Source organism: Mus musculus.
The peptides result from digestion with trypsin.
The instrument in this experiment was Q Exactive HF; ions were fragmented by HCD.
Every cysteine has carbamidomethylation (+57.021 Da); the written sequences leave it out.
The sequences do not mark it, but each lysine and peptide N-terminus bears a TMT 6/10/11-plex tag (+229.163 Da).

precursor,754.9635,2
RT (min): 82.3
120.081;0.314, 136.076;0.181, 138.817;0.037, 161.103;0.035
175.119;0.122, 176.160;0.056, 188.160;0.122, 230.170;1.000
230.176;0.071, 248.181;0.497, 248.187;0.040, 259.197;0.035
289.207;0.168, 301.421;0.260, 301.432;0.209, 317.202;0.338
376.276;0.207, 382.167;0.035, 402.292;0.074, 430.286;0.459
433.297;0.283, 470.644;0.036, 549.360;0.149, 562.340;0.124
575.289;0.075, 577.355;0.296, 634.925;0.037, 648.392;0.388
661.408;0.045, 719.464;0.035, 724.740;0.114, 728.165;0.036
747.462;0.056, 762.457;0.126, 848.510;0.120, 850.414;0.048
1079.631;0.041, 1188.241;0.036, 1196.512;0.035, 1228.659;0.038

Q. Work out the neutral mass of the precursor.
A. 1507.912 Da. Working: subtract the proton mass 1.00728 from the m/z, then multiply by 2.

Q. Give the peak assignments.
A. y1 (376.276) | y2 (433.297) | y3 (562.340) | y4 (661.408) | y5 (762.457) | y8 (1079.631) | b1 (317.202) | b2 (430.286) | b3 (577.355) | b4 (648.392) | b5 (747.462) | b6 (848.510) | a1 (289.207) | a2 (402.292) | a3 (549.360) | a5 (719.464) | imm. F (120.081) | whole tag (230.170)

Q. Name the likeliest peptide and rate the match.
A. SLFAVTVEGK
Conf.: strong